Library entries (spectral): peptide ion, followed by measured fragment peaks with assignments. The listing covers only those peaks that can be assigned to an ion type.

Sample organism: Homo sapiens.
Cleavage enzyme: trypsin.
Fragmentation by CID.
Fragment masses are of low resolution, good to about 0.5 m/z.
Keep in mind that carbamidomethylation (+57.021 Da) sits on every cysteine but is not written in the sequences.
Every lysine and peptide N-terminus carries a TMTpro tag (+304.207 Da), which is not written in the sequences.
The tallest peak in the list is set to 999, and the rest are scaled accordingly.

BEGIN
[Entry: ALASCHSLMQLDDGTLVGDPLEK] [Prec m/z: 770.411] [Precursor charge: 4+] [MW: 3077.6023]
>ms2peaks
  396.0;543 y4^2
  451.5;387 y1
  452.3;89 y1+i
  580.5;327 y2
  693.5;109 y3
  724.5;110 y11^2
  782.1;68 y12^2
  790.7;310 y4
  791.9;109 y4+i
  807.5;102 b5
  838.7;64 y13^2
  945.7;62 y6-NH3
  962.7;311 y6
  963.6;84 y6+i
  1009.9;289 b16^2
  1059.1;373 b17^2
  1087.9;158 b18^2
  1145.5;999 b19^2
END
Assignment confidence: 0.99

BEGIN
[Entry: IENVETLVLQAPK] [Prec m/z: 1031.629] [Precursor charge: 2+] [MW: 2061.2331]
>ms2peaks
  418.4;89 b1
  451.4;228 y1
  547.4;105 b2
  548.4;999 y2
  549.4;88 y2+i
  619.5;326 y3
  661.4;82 b3
  747.5;183 y4
  760.5;154 b4
  860.6;416 y5
  889.6;236 b5
  959.7;292 y6
  960.7;93 y6+i
  990.6;171 b6
  1022.8;189 precursor-H2O^2
  1085.7;143 b7-H2O
  1103.7;374 b7
  1173.8;149 y8
  1202.8;796 b8
  1203.7;207 b8+i
  1316.0;410 b9
  1317.0;109 b9+i
  1444.0;478 b10
  1445.0;138 b10+i
  1515.0;537 b11
  1645.0;79 y12
END
Assignment confidence: 0.99

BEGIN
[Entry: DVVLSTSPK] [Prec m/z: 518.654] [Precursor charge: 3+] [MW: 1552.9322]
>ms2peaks
  274.9;245 y2^2
  318.5;56 y3^2
  366.4;25 b4^2
  410.0;31 b5^2
  451.5;300 y1
  452.4;38 y1+i
  494.8;955 b7-H2O^2
  504.1;513 b7^2
  548.5;999 y2
  549.5;336 y2+i
  635.5;74 y3
  636.4;29 y3+i
  731.6;35 b4
  732.6;16 b4+i
  919.6;19 b6
  920.6;11 b6+i
  1006.7;54 b7
END
Assignment confidence: 0.99

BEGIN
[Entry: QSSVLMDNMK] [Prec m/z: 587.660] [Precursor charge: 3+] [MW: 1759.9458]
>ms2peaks
  410.3;162 b5^2
  451.4;984 y1
  452.4;119 y1+i
  475.9;214 b6^2
  524.4;87 b7-H2O^2
  527.9;309 y6^2
  582.0;327 precursor-H2O^3
  656.1;999 b9^2
  696.6;56 y3
  706.5;191 b4
  794.5;109 y4-NH3
  795.5;29 y4-NH3+i
  811.5;77 y4
  819.6;201 b5
  820.7;36 b5+i
  950.7;33 b6
END
Assignment confidence: 0.99

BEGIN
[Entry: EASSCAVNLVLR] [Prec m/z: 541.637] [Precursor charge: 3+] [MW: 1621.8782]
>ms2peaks
  175.2;85 y1
  288.3;393 y2
  357.2;95 y6^2
  387.3;345 y3
  388.4;57 y3+i
  420.4;93 b5^2
  455.8;584 b6^2
  473.0;140 y8^2
  500.5;320 y4
  501.5;70 y4+i
  505.4;885 b2 or b7^2
  516.3;108 y9^2
  536.0;137 precursor-H2O^3
  564.5;65 a3
  592.4;135 b3
  610.2;175 b9-H2O^2
  614.5;569 y5
  615.5;111 y5+i
  619.1;868 b9^2
  668.6;999 b10^2
  679.5;95 b4
  713.5;308 y6
  714.6;98 y6+i
  725.1;635 b11^2
  784.6;219 y7
  785.6;47 y7+i
  839.5;61 b5
  910.6;176 b6
  911.4;48 b6+i
  944.6;29 y8
END
Assignment confidence: 0.99

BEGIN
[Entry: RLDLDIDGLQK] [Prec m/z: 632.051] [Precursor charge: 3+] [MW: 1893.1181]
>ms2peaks
  345.4;356 b3^2
  451.4;373 y1
  452.5;54 y1+i
  459.5;999 b5^2
  562.3;94 y2-NH3
  573.4;951 b7^2
  579.4;243 y2
  580.5;51 y2+i
  602.1;227 b8^2
  658.6;426 b9^2
  692.5;42 y3
  722.7;339 b10^2
  749.5;510 y4
  750.6;267 y4+i
  977.8;158 y6
  978.7;77 y6+i
  1030.7;40 b6
  1092.7;28 y7
  1145.7;61 b7
END
Assignment confidence: 0.99